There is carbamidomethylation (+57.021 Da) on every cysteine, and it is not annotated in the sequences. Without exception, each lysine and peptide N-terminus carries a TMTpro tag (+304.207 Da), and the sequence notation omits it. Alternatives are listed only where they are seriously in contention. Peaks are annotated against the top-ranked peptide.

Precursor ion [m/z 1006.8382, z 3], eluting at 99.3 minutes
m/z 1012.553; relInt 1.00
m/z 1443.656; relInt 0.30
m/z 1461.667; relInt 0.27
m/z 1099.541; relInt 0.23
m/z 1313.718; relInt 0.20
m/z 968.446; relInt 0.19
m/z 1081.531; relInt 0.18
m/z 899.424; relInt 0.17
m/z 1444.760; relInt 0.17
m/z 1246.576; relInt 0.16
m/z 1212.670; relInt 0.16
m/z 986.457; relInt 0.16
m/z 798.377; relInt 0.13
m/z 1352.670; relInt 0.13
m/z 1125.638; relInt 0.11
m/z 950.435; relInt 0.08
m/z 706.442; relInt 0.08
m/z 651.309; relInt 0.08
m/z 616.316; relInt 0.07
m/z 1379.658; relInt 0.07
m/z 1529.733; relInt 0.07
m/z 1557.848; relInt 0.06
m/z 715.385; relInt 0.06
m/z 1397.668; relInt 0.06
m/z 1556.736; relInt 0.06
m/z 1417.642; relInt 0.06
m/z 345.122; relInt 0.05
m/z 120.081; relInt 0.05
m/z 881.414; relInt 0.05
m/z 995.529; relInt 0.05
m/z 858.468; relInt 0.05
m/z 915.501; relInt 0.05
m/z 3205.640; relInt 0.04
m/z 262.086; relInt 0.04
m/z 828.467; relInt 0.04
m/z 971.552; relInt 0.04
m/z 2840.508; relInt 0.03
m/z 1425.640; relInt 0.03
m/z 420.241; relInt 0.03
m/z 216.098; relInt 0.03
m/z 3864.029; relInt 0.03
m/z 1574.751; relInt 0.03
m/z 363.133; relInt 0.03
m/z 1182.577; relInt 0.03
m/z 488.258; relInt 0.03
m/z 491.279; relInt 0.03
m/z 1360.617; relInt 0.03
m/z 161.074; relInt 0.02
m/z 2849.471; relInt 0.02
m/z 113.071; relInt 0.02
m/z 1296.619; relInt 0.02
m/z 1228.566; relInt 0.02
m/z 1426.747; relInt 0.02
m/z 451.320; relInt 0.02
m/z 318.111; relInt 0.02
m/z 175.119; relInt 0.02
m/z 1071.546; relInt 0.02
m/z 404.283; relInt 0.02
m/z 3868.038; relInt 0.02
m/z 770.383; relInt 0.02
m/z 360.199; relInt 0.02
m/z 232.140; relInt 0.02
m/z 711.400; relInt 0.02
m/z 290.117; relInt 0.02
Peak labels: y(1) +R (175.119), y(2) +G (232.140), y(3) +Q (360.199), y(4) +Q (488.258), y(5) +Q (616.316), y(6) +V (715.385), y(7) +L (828.467), y(8) +S (915.501), y(9) +P (1012.553), y(10) +L (1125.638), y(11) +S (1212.670), y(12) +T (1313.718), y(13) +M (1444.760), y(14) +L (1557.848), b(1) +D (420.241), b(2) +A (491.279), b(3) +C (651.309), b(4) +F (798.377), b(5) +T (899.424), b(6) +S (986.457), b(7) +L (1099.541), b(8) +M[+15.9949] (1246.576), b(9) +N (1360.617), b(10) +T (1461.667), b(11) +L (1574.751), y(9)-NH3 (995.529), y(13)-H2O (1426.747), b(5)-H2O (881.414), b(6)-H2O (968.446), b(7)-H2O (1081.531), b(8)-CH4SO (1182.577), b(8)-H2O (1228.566), b(9)-CH4SO (1296.619), b(10)-CH4SO (1397.668), b(10)-H2O (1443.656), b(11)-H2O (1556.736), a(4) (770.383), a(7) (1071.546), int(NT) (216.098), int(M[+15.9949]N) (262.086), int(M[+15.9949]NT-H2O) (345.122), int(M[+15.9949]NT) (363.133), immonium F (120.081)
Likeliest peptide: DACFTSLM[+15.9949]NTLMTSLPSLVQQQGR - 0.99
Modifications: oxidation on M8
Calculated monoisotopic mass: 3017.4945 Da
Error: -0.6 ppm
Intensity explained: 83%
Protein match: Neurochondrin (Ncdn, O35095)
Residues the ladder does not order: none

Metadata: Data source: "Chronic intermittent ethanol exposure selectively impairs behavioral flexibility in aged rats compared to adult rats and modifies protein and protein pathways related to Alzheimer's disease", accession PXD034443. Biological source: Rattus norvegicus. The sample: material: hippocampus; time: aged (70 weeks old at start); tmt mix: ethanol gavage and water gavage rats; fraction: 16. Proteolysis: trypsin. Spectra were acquired on Q Exactive HF.